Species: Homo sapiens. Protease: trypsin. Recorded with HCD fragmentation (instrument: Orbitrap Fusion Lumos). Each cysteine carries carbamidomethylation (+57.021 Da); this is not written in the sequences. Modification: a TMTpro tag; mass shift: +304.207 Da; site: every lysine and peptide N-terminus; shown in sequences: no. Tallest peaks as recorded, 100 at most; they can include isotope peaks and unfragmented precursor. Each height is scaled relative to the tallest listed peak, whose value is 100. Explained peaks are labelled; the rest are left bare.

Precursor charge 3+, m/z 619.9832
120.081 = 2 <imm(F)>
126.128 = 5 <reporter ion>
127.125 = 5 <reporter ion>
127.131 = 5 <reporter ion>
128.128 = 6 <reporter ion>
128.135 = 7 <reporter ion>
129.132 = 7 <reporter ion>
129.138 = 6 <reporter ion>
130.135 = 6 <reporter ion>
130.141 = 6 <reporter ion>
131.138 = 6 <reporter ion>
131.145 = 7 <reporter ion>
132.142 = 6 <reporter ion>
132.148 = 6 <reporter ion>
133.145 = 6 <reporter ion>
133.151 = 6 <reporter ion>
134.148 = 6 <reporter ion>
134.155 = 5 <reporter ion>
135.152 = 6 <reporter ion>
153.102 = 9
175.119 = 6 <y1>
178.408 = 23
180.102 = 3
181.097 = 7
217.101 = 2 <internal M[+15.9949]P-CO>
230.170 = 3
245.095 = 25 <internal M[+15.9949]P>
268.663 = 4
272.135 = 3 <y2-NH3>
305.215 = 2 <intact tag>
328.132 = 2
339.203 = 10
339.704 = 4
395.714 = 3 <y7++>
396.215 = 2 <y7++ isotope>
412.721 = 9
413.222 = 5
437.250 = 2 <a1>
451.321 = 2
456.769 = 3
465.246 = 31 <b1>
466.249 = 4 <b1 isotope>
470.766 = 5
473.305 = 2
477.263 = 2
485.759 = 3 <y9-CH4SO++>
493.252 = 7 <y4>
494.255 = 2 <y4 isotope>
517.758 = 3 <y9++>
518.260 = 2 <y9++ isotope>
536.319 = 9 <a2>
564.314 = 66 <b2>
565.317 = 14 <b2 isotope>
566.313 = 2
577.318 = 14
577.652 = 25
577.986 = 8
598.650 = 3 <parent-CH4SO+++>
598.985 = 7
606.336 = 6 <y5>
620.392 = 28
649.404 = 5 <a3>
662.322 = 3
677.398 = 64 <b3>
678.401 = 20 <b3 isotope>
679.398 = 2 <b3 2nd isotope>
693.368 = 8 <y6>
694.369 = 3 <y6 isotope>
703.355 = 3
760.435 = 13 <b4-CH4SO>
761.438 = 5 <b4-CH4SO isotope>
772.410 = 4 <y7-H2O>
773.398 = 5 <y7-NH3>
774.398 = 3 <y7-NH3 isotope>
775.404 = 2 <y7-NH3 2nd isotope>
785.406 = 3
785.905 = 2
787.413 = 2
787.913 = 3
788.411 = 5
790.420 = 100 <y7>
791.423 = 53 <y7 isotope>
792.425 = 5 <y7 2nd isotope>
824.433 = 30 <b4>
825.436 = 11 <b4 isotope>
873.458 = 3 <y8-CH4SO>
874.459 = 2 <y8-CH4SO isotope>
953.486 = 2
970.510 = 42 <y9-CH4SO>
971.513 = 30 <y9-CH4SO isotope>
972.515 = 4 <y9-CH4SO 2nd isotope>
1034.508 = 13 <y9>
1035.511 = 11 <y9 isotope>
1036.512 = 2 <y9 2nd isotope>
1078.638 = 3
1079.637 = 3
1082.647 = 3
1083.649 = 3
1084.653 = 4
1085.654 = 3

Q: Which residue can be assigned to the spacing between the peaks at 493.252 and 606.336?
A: The spacing comes out at 113.084. That corresponds to leucine or isoleucine (L/I), residue mass 113.084.

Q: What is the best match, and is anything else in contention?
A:
1. CVLM[+15.9949]PM[+15.9949]PSLGFNR, probability 99%